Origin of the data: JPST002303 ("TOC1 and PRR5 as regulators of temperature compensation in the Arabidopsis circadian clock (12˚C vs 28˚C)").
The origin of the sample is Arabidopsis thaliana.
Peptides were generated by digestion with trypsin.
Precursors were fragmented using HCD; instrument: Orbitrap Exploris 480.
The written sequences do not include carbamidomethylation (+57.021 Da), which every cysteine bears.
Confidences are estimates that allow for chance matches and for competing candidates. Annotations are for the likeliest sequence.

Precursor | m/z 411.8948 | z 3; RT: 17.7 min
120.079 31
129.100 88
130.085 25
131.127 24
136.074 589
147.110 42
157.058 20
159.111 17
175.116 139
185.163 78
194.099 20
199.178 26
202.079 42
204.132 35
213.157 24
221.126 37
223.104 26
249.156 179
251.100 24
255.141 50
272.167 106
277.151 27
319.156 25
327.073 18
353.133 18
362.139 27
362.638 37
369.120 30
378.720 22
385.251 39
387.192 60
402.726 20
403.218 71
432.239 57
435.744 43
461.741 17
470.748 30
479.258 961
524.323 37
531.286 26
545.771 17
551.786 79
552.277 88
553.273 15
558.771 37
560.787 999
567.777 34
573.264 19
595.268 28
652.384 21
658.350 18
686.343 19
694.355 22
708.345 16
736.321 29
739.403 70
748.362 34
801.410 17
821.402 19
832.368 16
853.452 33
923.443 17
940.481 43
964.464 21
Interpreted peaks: {"y1+ +R": 175.116, "y2+ +P": 272.167, "y3+ +I": 385.251, "y6++ +SQR": 378.720, "y7++ +N": 435.744, "y8++ +S": 479.258, "y9++ +Y": 560.787, "b2+ +IY": 277.151, "y2-NH3+": 255.141, "y4-NH3+": 524.323, "y5-NH3+": 652.384, "y6-NH3+": 739.403, "y7-NH3+": 853.452, "y8-NH3+": 940.481, "y8-NH3++": 470.748, "y9-H2O++": 551.786, "y9-NH3++": 552.277, "a2+": 249.156, "int SN": 202.079, "int YS-CO": 223.104, "int YS": 251.100, "imm. Y": 136.074}
Best candidate: IYSNSQRIPR
Match probability: 0.99
Modified residues: none
Formula: C53H88N18O16
Matched intensity: 74%
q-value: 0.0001
Organism: Arabidopsis thaliana
Observed mass: 1232.663 Da
Order not fixed by the main ion series: S5-R7